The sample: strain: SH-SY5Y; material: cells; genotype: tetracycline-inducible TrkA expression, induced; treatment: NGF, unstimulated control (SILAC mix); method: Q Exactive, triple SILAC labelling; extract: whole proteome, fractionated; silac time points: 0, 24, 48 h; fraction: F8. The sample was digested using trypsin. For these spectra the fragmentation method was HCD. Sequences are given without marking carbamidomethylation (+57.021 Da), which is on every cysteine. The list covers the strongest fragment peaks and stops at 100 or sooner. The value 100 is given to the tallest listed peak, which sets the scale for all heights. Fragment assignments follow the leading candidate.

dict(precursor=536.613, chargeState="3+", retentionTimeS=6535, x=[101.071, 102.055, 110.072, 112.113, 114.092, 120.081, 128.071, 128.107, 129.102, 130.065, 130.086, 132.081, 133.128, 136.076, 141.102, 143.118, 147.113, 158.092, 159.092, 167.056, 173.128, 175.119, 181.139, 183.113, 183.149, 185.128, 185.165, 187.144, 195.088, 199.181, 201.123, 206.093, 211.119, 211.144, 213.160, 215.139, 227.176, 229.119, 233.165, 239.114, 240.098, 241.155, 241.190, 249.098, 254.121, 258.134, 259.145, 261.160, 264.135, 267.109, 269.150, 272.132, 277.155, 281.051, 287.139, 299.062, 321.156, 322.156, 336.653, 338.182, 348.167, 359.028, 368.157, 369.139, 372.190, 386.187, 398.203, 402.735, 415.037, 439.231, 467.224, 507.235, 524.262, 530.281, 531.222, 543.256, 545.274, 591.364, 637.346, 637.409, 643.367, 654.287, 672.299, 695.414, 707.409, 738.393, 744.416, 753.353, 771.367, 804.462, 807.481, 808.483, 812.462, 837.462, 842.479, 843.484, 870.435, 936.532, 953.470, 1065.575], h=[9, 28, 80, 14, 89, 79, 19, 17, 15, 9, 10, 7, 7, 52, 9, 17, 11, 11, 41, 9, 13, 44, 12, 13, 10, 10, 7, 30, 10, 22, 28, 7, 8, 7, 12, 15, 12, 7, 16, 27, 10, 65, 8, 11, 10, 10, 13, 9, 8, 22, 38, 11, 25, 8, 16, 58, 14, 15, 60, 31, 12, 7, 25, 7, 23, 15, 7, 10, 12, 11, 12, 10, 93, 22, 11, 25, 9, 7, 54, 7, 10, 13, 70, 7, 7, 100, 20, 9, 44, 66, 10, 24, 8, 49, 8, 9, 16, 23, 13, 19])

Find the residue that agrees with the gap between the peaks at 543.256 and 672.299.
Measured gap 129.043 versus residue mass 129.043: a match to glutamate (E).

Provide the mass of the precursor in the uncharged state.
M = (m/z − 1.00728) × 3 = 1606.817 Da.

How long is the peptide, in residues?
The peptide is 12 residues long.

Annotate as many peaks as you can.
[(175.119, "y1 +R"), (338.182, "y2 +Y"), (524.262, "y3 +W"), (637.346, "y4 +L"), (738.393, "y5 +T"), (837.462, "y6 +V"), (936.532, "y7 +V"), (1065.575, "y8 +E"), (543.256, "b4"), (272.132, "b4^2"), (672.299, "b5 +E"), (336.653, "b5^2"), (771.367, "b6 +V"), (386.187, "b6^2"), (870.435, "b7 +V"), (158.092, "y1-NH3"), (321.156, "y2-NH3"), (507.235, "y3-NH3"), (254.121, "y3-NH3^2"), (287.139, "b2-H2O"), (654.287, "b5-H2O"), (753.353, "b6-H2O"), (953.470, "b8-H2O"), (114.092, "a1"), (277.155, "a2"), (173.128, "internal VT-CO"), (183.113, "internal VT-H2O"), (187.144, "internal TL-CO"), (201.123, "internal VT"), (211.119, "internal TH-CO"), (215.139, "internal TL"), (229.119, "internal EV"), (239.114, "internal TH"), (249.098, "internal HE-H2O"), (267.109, "internal HE"), (368.157, "internal THE"), (467.224, "internal THEV"), (531.222, "internal YTHE"), (102.055, "immonium E"), (110.072, "immonium H"), (136.076, "immonium Y"), (159.092, "immonium W")]

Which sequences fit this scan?
* [+42.0106]-VYTHEVVTLWYR | 99%

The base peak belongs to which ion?
m/z 738.393, ion y5, the last 5 residues (TLWYR), charge 1+.